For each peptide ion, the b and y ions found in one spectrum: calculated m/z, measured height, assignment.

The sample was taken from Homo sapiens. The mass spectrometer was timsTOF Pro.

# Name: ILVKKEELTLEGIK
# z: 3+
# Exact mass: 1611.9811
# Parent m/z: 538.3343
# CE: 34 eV
Product m/z & I(rel) & label \\
317.218 & 9677 & y3 \\
387.242 & 7919 & y7 2+ \\
446.261 & 880 & y4 \\
580.332 & 2400 & y10 2+ \\
644.380 & 8720 & y11 2+ \\
660.393 & 7997 & y6 \\
693.914 & 9999 & y12 2+ \\
750.456 & 3679 & y13 2+ \\
773.477 & 4160 & y7 \\
840.519 & 6078 & b7 \\
902.519 & 6801 & y8 \\
1031.562 & 5678 & y9 \\
1159.657 & 5839 & y10 \\
$$$$

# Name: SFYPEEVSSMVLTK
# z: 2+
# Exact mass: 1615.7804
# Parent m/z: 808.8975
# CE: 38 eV
Product m/z & I(rel) & label \\
235.108 & 5639 & b2 \\
248.160 & 1774 & y2 \\
361.245 & 2605 & y3 \\
398.171 & 5395 & b3 \\
460.313 & 2737 & y4 \\
495.224 & 1680 & b4 \\
591.353 & 1566 & y5 \\
624.266 & 1642 & b5 \\
678.385 & 1811 & y6 \\
753.309 & 1283 & b6 \\
765.417 & 7226 & y7 \\
852.377 & 925 & b7 \\
864.486 & 2697 & y8 \\
939.409 & 1830 & b8 \\
993.529 & 2981 & y9 \\
1026.442 & 1717 & b9 \\
1122.571 & 2622 & y10 \\
1157.482 & 207 & b10 \\
1219.624 & 9999 & y11 \\
1256.550 & 906 & b11 \\
1382.687 & 1094 & y12 \\
$$$$

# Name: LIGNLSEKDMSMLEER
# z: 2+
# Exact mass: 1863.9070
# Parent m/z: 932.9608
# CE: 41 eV
Product m/z & I(rel) & label \\
511.324 & 9999 & b5 \\
546.288 & 4731 & y4 \\
895.401 & 9999 & y7 \\
1010.428 & 4087 & y8 \\
1354.598 & 7201 & y11 \\
$$$$

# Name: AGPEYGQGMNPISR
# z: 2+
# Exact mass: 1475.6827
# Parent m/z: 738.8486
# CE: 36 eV
Product m/z & I(rel) & label \\
262.151 & 8739 & y2 \\
355.161 & 6850 & b4 \\
472.288 & 4094 & y4 \\
518.225 & 9999 & b5 \\
575.246 & 4016 & b6 \\
586.331 & 5903 & y5 \\
703.305 & 6694 & b7 \\
717.371 & 4567 & y6 \\
760.326 & 4016 & b8 \\
774.393 & 6616 & y7 \\
902.451 & 4487 & y8 \\
959.473 & 9291 & y9 \\
1005.409 & 709 & b10 \\
1122.536 & 4094 & y10 \\
1251.579 & 6142 & y11 \\
$$$$

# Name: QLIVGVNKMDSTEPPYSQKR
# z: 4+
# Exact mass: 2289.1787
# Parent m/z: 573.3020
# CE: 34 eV
Product m/z & I(rel) & label \\
242.150 & 9560 & b2 \\
355.234 & 4736 & b3 \\
438.240 & 4299 & y7 2+ \\
492.289 & 9999 & b9 2+ \\
518.305 & 7631 & y4 \\
610.392 & 789 & b6 \\
681.368 & 9823 & y5 \\
778.421 & 7983 & y6 \\
875.473 & 5087 & y7 \\
1438.663 & 2106 & y12 \\
$$$$

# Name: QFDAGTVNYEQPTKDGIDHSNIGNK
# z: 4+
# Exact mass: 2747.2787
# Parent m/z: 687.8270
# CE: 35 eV
Product m/z & I(rel) & label \\
442.715 & 8710 & y8 2+ \\
499.257 & 8813 & y9 2+ \\
545.304 & 4257 & y5 \\
620.267 & 9604 & b6 \\
632.336 & 7524 & y6 \\
719.336 & 5942 & b7 \\
748.379 & 9999 & y14 2+ \\
876.929 & 9008 & y16 2+ \\
$$$$